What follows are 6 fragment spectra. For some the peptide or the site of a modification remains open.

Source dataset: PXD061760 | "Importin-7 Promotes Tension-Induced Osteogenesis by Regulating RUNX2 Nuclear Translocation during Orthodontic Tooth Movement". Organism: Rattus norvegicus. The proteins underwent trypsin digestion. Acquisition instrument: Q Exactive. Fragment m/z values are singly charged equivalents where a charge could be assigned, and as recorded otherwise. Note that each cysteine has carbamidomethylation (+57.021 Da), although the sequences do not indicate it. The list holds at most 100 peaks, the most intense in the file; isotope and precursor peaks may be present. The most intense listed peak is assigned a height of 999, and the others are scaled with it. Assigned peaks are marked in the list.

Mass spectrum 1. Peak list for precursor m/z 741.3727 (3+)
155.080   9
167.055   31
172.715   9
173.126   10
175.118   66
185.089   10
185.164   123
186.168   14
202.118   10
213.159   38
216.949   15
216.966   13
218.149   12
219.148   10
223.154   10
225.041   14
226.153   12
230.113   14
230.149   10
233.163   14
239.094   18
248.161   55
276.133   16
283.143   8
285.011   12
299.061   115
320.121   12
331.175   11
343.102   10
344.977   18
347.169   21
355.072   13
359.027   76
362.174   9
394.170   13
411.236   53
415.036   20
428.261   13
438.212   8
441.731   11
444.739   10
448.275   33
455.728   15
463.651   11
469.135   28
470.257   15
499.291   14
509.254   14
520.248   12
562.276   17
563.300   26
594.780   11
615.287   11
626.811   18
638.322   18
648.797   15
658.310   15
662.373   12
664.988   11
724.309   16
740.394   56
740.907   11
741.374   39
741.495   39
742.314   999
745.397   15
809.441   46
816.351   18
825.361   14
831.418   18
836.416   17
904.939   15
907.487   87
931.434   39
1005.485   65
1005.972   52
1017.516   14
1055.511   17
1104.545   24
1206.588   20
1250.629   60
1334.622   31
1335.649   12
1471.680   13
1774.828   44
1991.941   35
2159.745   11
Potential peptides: none found

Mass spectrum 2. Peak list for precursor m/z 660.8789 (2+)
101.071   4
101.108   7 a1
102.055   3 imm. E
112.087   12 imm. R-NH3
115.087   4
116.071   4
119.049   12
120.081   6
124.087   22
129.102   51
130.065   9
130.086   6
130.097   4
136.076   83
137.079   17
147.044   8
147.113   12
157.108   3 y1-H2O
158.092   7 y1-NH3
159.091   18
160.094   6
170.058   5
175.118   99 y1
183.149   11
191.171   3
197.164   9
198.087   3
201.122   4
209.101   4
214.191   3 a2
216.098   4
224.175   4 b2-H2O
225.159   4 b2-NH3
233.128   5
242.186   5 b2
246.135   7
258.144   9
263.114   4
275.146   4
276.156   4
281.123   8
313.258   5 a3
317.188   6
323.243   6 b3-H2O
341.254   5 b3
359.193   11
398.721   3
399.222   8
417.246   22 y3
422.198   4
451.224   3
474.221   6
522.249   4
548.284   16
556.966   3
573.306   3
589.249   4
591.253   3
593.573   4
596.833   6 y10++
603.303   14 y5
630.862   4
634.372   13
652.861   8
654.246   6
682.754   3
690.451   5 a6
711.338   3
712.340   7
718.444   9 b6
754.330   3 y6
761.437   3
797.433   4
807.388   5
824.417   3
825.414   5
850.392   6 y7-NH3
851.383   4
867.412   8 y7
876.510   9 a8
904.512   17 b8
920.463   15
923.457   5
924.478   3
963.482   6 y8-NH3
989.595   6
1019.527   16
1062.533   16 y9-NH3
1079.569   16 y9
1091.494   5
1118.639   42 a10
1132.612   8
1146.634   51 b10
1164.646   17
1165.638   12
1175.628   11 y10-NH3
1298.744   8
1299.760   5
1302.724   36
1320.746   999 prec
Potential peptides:
1. KLVILEGELER plus a sodium ion in place of a proton (+21.982 Da), site not determined	0.40

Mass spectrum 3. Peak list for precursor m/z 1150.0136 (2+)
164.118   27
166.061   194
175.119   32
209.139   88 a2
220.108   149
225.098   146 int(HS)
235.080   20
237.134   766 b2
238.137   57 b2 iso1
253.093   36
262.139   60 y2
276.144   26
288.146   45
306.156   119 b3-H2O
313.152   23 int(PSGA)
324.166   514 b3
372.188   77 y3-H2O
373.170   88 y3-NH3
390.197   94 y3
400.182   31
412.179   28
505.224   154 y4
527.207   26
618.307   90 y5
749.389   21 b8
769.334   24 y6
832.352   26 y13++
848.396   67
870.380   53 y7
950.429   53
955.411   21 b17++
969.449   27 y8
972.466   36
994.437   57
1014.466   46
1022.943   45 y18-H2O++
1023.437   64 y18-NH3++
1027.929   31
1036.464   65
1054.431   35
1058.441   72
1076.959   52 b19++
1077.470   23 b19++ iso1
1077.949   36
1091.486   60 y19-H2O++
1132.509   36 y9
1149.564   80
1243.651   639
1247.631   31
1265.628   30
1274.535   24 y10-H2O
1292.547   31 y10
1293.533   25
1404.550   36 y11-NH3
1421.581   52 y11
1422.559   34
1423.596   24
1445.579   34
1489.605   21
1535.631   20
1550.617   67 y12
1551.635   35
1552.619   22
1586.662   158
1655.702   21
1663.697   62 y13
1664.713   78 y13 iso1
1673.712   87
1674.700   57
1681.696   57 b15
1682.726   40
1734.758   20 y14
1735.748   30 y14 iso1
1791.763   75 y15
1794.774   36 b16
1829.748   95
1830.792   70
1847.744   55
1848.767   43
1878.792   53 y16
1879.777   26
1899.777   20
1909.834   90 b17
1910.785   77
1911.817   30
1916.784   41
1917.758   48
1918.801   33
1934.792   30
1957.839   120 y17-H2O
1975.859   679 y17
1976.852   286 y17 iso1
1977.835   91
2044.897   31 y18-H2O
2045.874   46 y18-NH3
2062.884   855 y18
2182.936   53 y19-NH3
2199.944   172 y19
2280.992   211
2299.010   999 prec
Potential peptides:
1. VHSPSGALEECYVTEIDQDK with a sodium ion in place of a proton (+21.982 Da); the site is not settled	0.90
From protein: Filamin A (Flna, A0A8I5ZV49) | Position in protein: 2368-2387

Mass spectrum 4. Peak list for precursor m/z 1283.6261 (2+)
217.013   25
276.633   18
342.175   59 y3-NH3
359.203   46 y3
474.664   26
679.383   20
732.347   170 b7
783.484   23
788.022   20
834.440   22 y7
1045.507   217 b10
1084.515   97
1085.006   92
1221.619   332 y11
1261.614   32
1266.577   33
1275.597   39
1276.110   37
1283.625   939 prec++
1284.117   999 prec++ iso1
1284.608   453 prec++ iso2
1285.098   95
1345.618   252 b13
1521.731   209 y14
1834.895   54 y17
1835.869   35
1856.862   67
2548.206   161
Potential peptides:
1. GLVEPVDVVDNADGTQTVNYVPSR with a sodium ion in place of a proton (+21.982 Da); the site is not settled	0.40

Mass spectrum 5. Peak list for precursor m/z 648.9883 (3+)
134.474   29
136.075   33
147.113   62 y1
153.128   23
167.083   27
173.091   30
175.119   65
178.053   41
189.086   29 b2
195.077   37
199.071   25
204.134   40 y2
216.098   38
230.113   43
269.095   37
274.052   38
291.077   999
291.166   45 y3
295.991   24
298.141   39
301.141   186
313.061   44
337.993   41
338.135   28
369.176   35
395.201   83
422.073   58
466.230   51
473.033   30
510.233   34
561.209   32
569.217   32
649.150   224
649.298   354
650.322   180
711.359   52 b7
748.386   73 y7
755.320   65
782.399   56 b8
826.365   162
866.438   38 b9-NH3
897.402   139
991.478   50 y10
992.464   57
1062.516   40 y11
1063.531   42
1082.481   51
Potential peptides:
1. TSKPPAEATAGGEVTQESGK	0.90
Molecular formula: C80H133N23O33 | Theoretical neutral mass: 1943.9436 Da | Precursor error: -0.3 ppm | From protein: Tankyrase 1 binding protein 1 (Tnks1bp1, D3ZF26) | Position in protein: 100-119 | Residues whose order the peaks leave open: T1-S2, K3-E7, G11-E13, V14-E17

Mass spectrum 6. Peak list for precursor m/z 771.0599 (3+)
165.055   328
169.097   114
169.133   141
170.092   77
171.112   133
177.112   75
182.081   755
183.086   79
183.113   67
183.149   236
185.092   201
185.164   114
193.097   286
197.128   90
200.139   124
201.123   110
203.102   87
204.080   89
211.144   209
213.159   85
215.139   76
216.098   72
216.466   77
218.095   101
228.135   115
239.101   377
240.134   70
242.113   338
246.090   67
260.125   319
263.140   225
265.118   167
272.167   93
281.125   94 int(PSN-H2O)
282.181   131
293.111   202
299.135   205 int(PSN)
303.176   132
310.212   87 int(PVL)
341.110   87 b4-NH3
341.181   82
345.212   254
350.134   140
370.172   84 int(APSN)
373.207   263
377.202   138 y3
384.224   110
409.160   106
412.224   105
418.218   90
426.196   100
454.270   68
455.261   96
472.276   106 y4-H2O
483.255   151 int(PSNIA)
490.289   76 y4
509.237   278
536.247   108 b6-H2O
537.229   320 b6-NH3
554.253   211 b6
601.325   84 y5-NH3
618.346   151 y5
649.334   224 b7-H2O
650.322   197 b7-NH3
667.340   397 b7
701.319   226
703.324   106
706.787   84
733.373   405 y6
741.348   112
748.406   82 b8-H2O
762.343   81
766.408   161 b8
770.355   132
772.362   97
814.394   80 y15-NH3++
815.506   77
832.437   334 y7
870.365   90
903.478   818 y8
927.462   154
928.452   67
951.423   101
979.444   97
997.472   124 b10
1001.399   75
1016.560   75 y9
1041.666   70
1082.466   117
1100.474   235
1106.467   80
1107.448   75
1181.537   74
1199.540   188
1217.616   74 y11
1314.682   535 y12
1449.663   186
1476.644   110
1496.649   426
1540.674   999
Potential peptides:
1. QGN[+0.9840]GPVLVCAPSNIAVDQLTEK	0.99
Molecular formula: C98H163N27O35S | Theoretical neutral mass: 2310.1526 Da | Precursor error: +2.3 ppm | From protein: Regulator of nonsense transcripts 1 (Upf1, A0A0U1RS25) | Position in protein: 518-539 | Residues whose order the peaks leave open: Q1-V6, C9-A10, S12-N13, T20-K22